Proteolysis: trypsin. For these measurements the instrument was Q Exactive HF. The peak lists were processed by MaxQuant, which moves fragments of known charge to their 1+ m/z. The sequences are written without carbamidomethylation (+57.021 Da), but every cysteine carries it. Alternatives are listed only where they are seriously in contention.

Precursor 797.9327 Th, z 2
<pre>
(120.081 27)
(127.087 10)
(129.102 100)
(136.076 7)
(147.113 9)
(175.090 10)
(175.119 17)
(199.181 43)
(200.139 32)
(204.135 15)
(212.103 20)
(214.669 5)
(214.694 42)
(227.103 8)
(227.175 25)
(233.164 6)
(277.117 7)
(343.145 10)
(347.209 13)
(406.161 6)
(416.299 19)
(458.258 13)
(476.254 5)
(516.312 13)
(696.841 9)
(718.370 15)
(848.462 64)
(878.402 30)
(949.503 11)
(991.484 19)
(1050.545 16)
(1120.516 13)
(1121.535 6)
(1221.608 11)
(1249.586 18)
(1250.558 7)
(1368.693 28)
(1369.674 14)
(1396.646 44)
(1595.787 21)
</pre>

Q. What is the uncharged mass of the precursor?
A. It comes to 1593.851 Da, via (m/z − 1.00728) × 2.

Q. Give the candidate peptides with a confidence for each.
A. LIFGNTTPYGDLRK (prob. 99%)

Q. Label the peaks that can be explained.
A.
120.081 → immonium F
129.102 → y1-H2O
136.076 → immonium Y
147.113 → y1
199.181 → a2
227.175 → b2
416.299 → y3
848.462 → y7
949.503 → y8
1050.545 → y9
1221.608 → y11
1368.693 → y12